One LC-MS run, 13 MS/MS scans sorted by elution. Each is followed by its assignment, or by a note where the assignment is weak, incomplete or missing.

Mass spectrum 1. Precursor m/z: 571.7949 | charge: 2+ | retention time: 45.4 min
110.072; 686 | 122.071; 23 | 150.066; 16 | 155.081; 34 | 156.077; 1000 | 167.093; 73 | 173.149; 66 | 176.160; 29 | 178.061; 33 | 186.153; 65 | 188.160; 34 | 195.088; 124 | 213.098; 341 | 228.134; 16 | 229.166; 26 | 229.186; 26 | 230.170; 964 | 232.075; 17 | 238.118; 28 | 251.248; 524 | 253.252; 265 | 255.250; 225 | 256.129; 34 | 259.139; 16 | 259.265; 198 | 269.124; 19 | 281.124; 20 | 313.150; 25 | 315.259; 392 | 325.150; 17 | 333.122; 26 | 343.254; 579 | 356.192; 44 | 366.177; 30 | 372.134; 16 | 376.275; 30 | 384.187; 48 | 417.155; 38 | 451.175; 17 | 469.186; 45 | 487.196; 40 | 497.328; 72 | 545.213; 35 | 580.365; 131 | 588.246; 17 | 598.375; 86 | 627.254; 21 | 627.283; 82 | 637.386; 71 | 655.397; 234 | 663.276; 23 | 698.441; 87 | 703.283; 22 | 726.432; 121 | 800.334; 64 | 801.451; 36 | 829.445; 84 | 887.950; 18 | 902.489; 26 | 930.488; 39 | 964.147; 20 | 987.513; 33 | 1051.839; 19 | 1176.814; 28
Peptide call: [+229.1629]-LPGTGACTGH
Estimated confidence: 90%
Protein: Dehydrin DHN3 (DHN3, P28641)
Location: 223-232
Taxon: Pisum sativum
Measured neutral mass: 1141.575 Da
Explained peaks: 156.077 is y1 | 213.098 is y2 | 417.155 is y4 | 545.213 is y6 | 703.283 is y8 | 800.334 is y9 | 343.254 is b1 | 497.328 is b3 | 598.375 is b4 | 655.397 is b5 | 726.432 is b6 | 829.445 is b7 | 930.488 is b8 | 987.513 is b9 | 195.088 is y2-H2O | 580.365 is b4-H2O | 637.386 is b5-H2O | 315.259 is a1 | 698.441 is a6 | 801.451 is a7 | 902.489 is a8 | 155.081 is internal-PG | 232.075 is internal-GAC | 238.118 is internal-PGT-H2O | 256.129 is internal-PGT | 313.150 is internal-PGTG | 333.122 is internal-TGAC | 384.187 is internal-PGTGA | 487.196 is internal-PGTGAC | 110.072 is imm. H | 230.170 is whole tag

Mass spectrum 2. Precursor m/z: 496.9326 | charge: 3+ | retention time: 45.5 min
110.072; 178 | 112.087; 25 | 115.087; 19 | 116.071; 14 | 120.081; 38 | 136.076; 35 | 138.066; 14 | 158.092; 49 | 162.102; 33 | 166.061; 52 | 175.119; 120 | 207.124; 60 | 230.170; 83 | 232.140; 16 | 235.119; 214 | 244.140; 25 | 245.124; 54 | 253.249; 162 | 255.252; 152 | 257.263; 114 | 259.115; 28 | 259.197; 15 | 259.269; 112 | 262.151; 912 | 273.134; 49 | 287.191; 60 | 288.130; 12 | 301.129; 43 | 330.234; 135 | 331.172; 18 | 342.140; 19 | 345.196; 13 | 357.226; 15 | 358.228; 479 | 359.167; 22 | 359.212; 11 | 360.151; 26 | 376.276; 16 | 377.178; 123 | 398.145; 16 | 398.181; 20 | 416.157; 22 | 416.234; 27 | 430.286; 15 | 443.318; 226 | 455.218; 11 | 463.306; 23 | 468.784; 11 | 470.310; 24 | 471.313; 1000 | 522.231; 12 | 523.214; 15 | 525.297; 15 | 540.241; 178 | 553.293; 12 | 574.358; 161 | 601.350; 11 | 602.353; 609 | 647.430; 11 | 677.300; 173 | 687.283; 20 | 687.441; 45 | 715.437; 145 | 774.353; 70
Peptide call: (tmt)-GALMLPHYN(deam)SR
Estimated confidence: 99%
PTMs: a TMT 6/10/11-plex tag on the N-terminus and deamidation on N9
Monoisotopic mass: 1487.7758 Da
Bonds covered: 10 of 10
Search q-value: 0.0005
Measured neutral mass: 1487.776 Da
Explained peaks: 175.119 is y1 | 262.151 is y2 | 377.178 is y3 | 540.241 is y4 | 677.300 is y5 | 774.353 is y6 | 287.191 is b1 | 358.228 is b2 | 471.313 is b3 | 602.353 is b4 | 715.437 is b5 | 158.092 is y1-NH3 | 244.140 is y2-H2O | 245.124 is y2-NH3 | 359.167 is y3-H2O | 360.151 is y3-NH3 | 522.231 is y4-H2O | 523.214 is y4-NH3 | 259.197 is a1 | 330.234 is a2 | 443.318 is a3 | 574.358 is a4 | 687.441 is a5 | 207.124 is internal-PH-CO | 235.119 is internal-PH | 273.134 is internal-HY-CO | 301.129 is internal-HY | 398.181 is internal-PHY | 416.157 is internal-HYN(deam) | 110.072 is imm. H | 112.087 is imm. R-NH3 | 136.076 is imm. Y | 230.170 is whole tag

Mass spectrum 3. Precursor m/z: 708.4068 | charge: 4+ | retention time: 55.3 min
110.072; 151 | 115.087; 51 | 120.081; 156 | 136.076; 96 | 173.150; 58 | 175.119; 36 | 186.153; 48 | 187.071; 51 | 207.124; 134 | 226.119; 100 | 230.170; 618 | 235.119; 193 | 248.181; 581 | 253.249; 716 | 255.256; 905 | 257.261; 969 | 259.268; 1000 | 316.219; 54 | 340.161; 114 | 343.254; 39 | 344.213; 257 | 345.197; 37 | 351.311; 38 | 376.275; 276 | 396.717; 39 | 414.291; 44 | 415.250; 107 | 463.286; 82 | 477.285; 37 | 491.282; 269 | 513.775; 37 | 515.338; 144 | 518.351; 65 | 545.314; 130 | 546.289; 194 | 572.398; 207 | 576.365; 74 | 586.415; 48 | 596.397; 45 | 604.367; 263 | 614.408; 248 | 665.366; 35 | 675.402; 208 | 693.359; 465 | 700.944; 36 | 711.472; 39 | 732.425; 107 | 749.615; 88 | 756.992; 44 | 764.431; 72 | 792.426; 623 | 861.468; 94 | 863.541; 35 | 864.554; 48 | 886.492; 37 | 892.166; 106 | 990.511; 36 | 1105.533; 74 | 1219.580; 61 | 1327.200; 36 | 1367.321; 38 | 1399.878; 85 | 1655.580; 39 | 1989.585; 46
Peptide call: (tmt)-NFLAGEEDNVISQ(-nh3)IQK(tmt)QVK(tmt)
Estimated confidence: 25%
Close rivals: (tmt)-NFLAGEEDNVISQIQK(tmt)Q(-nh3)VK(tmt) - 25%; (tmt)-NFLAGEEDNVISQIQ(-nh3)K(tmt)QVK(tmt) - 25%
Measured neutral mass: 2829.598 Da
Explained peaks (first sequence): 376.275 is y1 | 1399.878 is y8 | 863.541 is y11^2 | 344.213 is b1 | 491.282 is b2 | 604.367 is b3 | 675.402 is b4 | 732.425 is b5 | 861.468 is b6 | 990.511 is b7 | 1105.533 is b8 | 1219.580 is b9 | 316.219 is a1 | 463.286 is a2 | 576.365 is a3 | 120.081 is imm. F | 230.170 is whole tag

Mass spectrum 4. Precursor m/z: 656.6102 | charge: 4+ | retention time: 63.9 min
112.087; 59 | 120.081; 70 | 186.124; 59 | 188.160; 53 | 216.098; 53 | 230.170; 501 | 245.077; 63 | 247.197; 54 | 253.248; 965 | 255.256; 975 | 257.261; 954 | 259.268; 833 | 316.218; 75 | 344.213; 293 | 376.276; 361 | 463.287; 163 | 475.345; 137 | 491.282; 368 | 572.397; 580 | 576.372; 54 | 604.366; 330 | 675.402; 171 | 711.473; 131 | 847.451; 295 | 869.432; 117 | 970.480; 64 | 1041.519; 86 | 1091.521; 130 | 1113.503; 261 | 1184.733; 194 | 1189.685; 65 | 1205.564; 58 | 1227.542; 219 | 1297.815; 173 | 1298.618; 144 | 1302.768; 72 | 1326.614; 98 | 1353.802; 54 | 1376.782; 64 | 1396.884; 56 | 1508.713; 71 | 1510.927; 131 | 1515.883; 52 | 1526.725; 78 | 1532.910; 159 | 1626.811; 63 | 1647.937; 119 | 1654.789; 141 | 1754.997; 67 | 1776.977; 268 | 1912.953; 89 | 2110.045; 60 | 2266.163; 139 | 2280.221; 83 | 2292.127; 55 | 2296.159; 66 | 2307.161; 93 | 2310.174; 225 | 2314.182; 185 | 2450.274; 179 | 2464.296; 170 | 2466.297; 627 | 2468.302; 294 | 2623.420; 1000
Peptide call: (tmt)-NFLAGDEDNVISQIQRPVK(tmt) with a sodium ion in place of a proton (+21.982 Da); the site is not settled
Estimated confidence: 90%
Measured neutral mass: 2622.412 Da
Explained peaks: 376.276 is y1 | 475.345 is y2 | 572.397 is y3 | 1184.733 is y8 | 1297.815 is y9 | 1396.884 is y10 | 1510.927 is y11 | 1647.937 is y12 | 1776.977 is y13 | 2280.221 is y18 | 344.213 is b1 | 491.282 is b2 | 604.366 is b3 | 675.402 is b4 | 847.451 is b6 | 1113.503 is b8 | 1227.542 is b9 | 1326.614 is b10 | 1526.725 is b12 | 1654.789 is b13 | 711.473 is y4-NH3 | 1508.713 is b12-H2O | 316.218 is a1 | 463.287 is a2 | 576.372 is a3 | 1298.618 is a10 | 2623.420 is parent | 112.087 is imm. R-NH3 | 120.081 is imm. F | 230.170 is whole tag

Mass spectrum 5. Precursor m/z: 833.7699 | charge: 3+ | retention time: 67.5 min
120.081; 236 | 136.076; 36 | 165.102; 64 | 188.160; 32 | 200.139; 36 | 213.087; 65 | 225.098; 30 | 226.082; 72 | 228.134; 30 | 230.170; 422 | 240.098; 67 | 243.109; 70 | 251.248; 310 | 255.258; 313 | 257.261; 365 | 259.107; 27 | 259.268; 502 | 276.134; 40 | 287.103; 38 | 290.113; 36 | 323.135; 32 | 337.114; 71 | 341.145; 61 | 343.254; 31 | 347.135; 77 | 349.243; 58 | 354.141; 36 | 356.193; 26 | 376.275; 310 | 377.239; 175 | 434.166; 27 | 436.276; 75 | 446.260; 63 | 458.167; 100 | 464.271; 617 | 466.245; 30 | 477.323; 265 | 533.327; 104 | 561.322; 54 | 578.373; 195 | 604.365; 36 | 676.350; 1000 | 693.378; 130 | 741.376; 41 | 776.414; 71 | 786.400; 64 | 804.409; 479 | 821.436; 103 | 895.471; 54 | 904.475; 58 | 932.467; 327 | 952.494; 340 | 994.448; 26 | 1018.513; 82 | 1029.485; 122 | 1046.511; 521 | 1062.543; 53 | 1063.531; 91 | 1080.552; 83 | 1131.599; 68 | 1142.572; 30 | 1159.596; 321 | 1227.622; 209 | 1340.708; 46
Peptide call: (tmt)-FSPDQQNLIFQGD(-h2o)GYTTK(tmt)
Estimated confidence: 85%
PTMs: a TMT 6/10/11-plex tag on the N-terminus, dehydration on D13 and a TMT 6/10/11-plex tag on K18
Monoisotopic mass: 2498.2847 Da
Bonds covered: 15 of 17
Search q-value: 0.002
Measured neutral mass: 2498.288 Da
Explained peaks: 376.275 is y1 | 477.323 is y2 | 578.373 is y3 | 895.471 is y6 | 952.494 is y7 | 1080.552 is y8 | 1227.622 is y9 | 1340.708 is y10 | 1018.513 is y16^2 | 377.239 is b1 | 464.271 is b2 | 561.322 is b3 | 676.350 is b4 | 804.409 is b5 | 932.467 is b6 | 1046.511 is b7 | 1159.596 is b8 | 1062.543 is y8-H2O | 1063.531 is y8-NH3 | 446.260 is b2-H2O | 786.400 is b5-H2O | 1029.485 is b7-NH3 | 1142.572 is b8-NH3 | 349.243 is a1 | 436.276 is a2 | 533.327 is a3 | 776.414 is a5 | 904.475 is a6 | 1131.599 is a8 | 200.139 is internal-NL-CO | 213.087 is internal-PD | 228.134 is internal-NL | 243.109 is internal-QN | 276.134 is internal-FQ | 341.145 is internal-PDQ | 356.193 is internal-QNL | 120.081 is imm. F | 136.076 is imm. Y | 230.170 is whole tag

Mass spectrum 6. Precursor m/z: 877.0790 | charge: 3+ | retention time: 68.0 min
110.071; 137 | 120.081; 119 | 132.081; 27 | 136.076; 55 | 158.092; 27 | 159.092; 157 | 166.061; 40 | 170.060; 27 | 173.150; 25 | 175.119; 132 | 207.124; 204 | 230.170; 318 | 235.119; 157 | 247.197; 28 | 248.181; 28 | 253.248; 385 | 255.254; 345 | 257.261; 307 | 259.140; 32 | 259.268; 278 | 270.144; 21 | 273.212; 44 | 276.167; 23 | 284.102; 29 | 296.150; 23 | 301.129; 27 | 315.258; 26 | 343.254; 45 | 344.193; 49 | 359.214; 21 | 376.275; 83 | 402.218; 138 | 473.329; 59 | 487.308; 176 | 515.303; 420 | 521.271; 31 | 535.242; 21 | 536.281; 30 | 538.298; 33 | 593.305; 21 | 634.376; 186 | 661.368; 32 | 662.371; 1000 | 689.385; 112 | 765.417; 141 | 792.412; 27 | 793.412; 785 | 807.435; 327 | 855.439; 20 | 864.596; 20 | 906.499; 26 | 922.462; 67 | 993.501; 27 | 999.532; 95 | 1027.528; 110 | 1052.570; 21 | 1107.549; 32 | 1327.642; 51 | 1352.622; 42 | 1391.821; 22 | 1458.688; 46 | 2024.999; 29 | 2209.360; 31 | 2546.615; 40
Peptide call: (tmt)-DGIFMPHWNM(ox)NANSVMYVTR with an M+1 precursor
Estimated confidence: 40%
Close rivals: (tmt)-DGIFMPHWNMNAN(deam)SVM(ox)YVTR - 25%; (tmt)-DGIFMPHWNMN(deam)ANSVM(ox)YVTR - 15%; (tmt)-DGIFMPHWNMNANSVM(ox)YVTR with an M+1 precursor - 5%
Protein: Cupin type-1 domain-containing protein (KIW84_032049, A0A9D4XTC5)
Location: 435-454
Taxon: Pisum sativum
Measured neutral mass: 2628.215 Da (M+1 peak)
Explained peaks (first sequence): 175.119 is y1 | 276.167 is y2 | 538.298 is y4 | 855.439 is y7 | 402.218 is b2 | 515.303 is b3 | 662.371 is b4 | 793.412 is b5 | 1027.528 is b7 | 1327.642 is b9 | 158.092 is y1-NH3 | 259.140 is y2-NH3 | 521.271 is y4-NH3 | 487.308 is a3 | 634.376 is a4 | 765.417 is a5 | 999.532 is a7 | 207.124 is internal-PH-CO | 235.119 is internal-PH | 301.129 is internal-WN | 535.242 is internal-PHWN | 110.071 is imm. H | 120.081 is imm. F | 136.076 is imm. Y | 159.092 is imm. W | 230.170 is whole tag

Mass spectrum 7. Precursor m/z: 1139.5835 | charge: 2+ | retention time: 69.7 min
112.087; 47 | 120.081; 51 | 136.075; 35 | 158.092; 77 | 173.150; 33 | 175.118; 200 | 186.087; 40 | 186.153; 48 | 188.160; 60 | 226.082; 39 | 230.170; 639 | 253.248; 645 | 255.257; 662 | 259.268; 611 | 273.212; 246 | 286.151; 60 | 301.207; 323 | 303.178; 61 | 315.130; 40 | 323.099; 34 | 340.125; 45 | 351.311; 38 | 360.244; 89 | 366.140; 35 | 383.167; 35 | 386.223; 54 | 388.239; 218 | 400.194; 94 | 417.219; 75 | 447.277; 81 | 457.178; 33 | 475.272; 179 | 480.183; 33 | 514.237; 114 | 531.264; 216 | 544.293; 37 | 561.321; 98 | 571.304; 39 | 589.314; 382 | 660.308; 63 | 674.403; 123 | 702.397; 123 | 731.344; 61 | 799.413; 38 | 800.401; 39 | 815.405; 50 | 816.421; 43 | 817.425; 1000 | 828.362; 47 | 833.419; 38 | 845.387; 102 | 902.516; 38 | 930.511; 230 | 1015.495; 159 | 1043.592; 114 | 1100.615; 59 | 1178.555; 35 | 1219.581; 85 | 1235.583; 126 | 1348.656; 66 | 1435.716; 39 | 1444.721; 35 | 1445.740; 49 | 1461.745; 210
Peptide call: unknown
Measured neutral mass: 2277.152 Da

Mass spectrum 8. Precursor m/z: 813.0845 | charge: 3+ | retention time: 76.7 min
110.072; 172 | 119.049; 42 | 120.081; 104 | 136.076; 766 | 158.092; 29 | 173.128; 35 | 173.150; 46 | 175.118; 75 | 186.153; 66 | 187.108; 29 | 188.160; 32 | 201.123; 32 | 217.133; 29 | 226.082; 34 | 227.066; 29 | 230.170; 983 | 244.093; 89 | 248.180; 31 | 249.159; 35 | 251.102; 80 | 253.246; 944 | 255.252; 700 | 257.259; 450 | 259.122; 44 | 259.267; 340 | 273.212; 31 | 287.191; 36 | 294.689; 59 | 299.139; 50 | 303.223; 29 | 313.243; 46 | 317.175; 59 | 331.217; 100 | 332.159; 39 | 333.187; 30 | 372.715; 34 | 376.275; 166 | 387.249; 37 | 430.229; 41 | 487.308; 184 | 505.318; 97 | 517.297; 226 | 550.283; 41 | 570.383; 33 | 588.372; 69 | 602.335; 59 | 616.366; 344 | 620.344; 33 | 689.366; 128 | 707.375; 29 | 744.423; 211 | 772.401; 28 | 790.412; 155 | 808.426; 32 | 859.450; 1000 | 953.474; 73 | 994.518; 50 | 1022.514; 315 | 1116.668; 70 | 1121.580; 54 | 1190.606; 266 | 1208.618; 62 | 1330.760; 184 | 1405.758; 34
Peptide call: no confident match
Measured neutral mass: 2436.232 Da

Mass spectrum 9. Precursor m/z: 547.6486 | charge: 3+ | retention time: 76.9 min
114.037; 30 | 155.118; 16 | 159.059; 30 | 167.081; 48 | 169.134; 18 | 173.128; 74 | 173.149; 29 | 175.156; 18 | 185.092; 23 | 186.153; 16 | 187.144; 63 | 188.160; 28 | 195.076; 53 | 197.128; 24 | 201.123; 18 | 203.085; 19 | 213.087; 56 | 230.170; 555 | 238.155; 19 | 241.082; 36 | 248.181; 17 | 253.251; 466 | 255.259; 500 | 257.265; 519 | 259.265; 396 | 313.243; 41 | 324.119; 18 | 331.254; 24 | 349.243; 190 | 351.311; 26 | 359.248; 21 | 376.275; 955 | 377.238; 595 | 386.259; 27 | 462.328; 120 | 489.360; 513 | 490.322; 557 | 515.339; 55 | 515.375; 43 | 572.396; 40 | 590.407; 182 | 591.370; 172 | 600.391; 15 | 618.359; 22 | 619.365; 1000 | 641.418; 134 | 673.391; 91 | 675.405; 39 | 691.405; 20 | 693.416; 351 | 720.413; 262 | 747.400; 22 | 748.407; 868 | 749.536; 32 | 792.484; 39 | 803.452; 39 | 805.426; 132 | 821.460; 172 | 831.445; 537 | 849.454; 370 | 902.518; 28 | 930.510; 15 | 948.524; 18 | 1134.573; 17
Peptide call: [+229.1629]-FLEETVCTLK[+229.1629]
Estimated confidence: 90%
Measured neutral mass: 1639.924 Da
Explained peaks: 376.275 is y1 | 489.360 is y2 | 590.407 is y3 | 693.416 is y4 | 792.484 is y5 | 377.238 is b1 | 490.322 is b2 | 619.365 is b3 | 748.407 is b4 | 849.454 is b5 | 948.524 is b6 | 359.248 is y1-NH3 | 572.396 is y3-H2O | 675.405 is y4-H2O | 831.445 is b5-H2O | 930.510 is b6-H2O | 1134.573 is b8-H2O | 349.243 is a1 | 462.328 is a2 | 591.370 is a3 | 720.413 is a4 | 821.460 is a5 | 173.128 is internal-TV-CO | 201.123 is internal-TV | 203.085 is internal-VC | 230.170 is whole tag

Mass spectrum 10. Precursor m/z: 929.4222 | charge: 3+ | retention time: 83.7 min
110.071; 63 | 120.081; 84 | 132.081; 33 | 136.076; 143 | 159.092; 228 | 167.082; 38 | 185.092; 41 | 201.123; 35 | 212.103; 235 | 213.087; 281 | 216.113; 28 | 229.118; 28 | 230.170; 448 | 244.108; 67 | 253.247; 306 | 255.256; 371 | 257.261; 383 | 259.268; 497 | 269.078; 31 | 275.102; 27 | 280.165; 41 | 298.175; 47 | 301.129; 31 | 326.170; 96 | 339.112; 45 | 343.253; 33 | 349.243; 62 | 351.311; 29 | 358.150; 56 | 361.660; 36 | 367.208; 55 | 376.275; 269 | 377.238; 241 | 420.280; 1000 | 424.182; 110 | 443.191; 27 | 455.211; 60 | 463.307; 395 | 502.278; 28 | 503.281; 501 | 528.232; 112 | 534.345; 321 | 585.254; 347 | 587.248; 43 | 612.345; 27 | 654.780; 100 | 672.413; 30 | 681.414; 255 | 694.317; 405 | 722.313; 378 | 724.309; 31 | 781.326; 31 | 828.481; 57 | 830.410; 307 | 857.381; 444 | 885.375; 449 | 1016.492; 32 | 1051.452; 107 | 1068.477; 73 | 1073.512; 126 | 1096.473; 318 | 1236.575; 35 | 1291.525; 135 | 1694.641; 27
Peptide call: [+229.1629]-FC[+47.9847]GHYPNPDIEYGWC[+45.9877]FASK[+229.1629]
Estimated confidence: 40%
Measured neutral mass: 2785.245 Da
Explained peaks: 376.275 is y1 | 463.307 is y2 | 534.345 is y3 | 681.414 is y4 | 830.410 is y5 | 1016.492 is y6 | 1073.512 is y7 | 1236.575 is y8 | 377.238 is b1 | 528.232 is b2 | 585.254 is b3 | 722.313 is b4 | 361.660 is b4^2 | 885.375 is b5 | 443.191 is b5^2 | 1096.473 is b7 | 654.780 is b9^2 | 857.381 is b12^2 | 1291.525 is b9-NH3 | 349.243 is a1 | 694.317 is a4 | 1068.477 is a7 | 185.092 is internal-PD-CO | 201.123 is internal-DI-CO | 212.103 is internal-PN | 213.087 is internal-PD | 216.113 is internal-GW-CO | 229.118 is internal-DI | 244.108 is internal-GW | 301.129 is internal-HY | 326.170 is internal-PDI | 358.150 is internal-GHY | 424.182 is internal-PNPD | 455.211 is internal-PDIE | 110.071 is imm. H | 120.081 is imm. F | 136.076 is imm. Y | 159.092 is imm. W | 230.170 is whole tag

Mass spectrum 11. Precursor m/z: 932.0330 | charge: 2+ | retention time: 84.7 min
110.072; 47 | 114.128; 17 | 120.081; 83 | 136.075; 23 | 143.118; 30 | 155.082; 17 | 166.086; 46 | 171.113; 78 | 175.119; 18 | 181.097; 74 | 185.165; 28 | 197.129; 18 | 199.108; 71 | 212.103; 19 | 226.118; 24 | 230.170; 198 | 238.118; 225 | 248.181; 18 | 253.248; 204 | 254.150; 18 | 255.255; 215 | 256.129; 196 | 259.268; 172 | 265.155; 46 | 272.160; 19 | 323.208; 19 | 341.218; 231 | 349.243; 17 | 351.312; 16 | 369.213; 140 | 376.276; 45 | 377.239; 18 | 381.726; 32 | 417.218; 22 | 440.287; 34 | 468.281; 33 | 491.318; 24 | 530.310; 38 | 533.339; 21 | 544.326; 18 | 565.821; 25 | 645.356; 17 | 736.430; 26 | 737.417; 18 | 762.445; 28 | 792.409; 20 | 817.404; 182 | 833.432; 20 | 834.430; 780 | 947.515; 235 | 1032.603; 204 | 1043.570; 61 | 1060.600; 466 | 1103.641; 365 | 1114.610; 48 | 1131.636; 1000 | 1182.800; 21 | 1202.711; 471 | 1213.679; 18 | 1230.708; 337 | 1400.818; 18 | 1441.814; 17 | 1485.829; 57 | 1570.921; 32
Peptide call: (tmt)-FREGDIIAVPTGIVF
Estimated confidence: 99%
PTMs: a TMT 6/10/11-plex tag on the N-terminus
Monoisotopic mass: 1862.0505 Da
Bonds covered: 10 of 14
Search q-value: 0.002
Measured neutral mass: 1862.051 Da
Explained peaks: 166.086 is y1 | 265.155 is y2 | 377.239 is b1 | 533.339 is b2 | 834.430 is b5 | 947.515 is b6 | 1060.600 is b7 | 1131.636 is b8 | 1230.708 is b9 | 1485.829 is b12 | 645.356 is b3-NH3 | 817.404 is b5-NH3 | 1043.570 is b7-NH3 | 1114.610 is b8-NH3 | 1213.679 is b9-NH3 | 349.243 is a1 | 1032.603 is a7 | 1103.641 is a8 | 1202.711 is a9 | 143.118 is internal-AV-CO | 171.113 is internal-AV | 181.097 is internal-PT-H2O | 197.129 is internal-VP | 199.108 is internal-PT | 238.118 is internal-PTG-H2O | 254.150 is internal-TGI-H2O | 256.129 is internal-PTG | 272.160 is internal-TGI | 369.213 is internal-AVPT | 468.281 is internal-PTGIV | 120.081 is imm. F | 230.170 is whole tag

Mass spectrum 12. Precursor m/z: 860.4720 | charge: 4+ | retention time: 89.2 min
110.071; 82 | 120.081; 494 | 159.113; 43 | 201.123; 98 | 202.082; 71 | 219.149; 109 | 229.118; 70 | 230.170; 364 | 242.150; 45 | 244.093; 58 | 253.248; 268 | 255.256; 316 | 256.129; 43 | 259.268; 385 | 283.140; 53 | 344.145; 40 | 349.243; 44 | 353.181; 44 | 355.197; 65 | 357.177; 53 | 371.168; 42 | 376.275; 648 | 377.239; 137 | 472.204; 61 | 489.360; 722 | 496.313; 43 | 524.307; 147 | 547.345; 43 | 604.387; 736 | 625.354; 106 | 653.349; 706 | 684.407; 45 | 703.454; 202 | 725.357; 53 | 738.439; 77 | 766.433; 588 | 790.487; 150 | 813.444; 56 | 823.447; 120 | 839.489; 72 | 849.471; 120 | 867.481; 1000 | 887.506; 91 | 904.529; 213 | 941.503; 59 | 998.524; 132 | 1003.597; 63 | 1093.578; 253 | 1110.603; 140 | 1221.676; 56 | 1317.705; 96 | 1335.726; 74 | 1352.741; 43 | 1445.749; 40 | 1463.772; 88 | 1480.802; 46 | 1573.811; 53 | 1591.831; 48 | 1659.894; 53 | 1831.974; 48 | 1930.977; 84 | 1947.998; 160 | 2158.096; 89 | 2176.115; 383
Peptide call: unassigned
Measured neutral mass: 3437.859 Da

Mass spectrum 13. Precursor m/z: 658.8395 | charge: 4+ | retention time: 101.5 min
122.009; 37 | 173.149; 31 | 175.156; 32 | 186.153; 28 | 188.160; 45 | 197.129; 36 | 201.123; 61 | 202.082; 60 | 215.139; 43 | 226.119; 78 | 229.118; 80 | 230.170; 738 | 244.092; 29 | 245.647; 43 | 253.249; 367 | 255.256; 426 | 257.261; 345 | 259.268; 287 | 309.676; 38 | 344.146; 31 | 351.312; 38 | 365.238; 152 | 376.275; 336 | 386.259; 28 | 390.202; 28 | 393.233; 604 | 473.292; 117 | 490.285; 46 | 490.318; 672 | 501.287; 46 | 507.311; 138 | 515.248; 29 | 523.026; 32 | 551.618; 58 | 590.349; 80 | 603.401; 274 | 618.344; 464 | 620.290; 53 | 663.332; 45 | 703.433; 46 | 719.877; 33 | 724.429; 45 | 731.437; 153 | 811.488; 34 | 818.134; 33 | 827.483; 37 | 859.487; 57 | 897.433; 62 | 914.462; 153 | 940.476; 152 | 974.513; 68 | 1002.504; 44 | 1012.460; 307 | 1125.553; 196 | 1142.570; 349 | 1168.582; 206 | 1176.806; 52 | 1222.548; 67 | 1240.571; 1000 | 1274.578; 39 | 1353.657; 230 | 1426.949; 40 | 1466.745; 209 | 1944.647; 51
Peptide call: (tmt)-YPQLQDLDILVSC(mmts)VEINK(tmt), carrying a calcium ion in place of two protons (+37.947 Da) at an undetermined site
Estimated confidence: 40%
Measured neutral mass: 2631.329 Da
Explained peaks: 376.275 is y1 | 490.318 is y2 | 603.401 is y3 | 393.233 is b1 | 490.285 is b2 | 618.344 is b3 | 859.487 is b5 | 1012.460 is b6 | 1125.553 is b7 | 1240.571 is b8 | 1353.657 is b9 | 1466.745 is b10 | 473.292 is y2-NH3 | 365.238 is a1 | 590.349 is a3 | 201.123 is internal-LD-CO | 226.119 is internal-PQ | 229.118 is internal-LD | 230.170 is whole tag

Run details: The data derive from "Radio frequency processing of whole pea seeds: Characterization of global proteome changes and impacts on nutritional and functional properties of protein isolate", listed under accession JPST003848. The origin of the sample is Lathyrus oleraceus subsp. oleraceus. Recorded for this sample: material: seed protein isolate. Enzyme used for proteolysis: trypsin. Acquisition instrument: Q Exactive.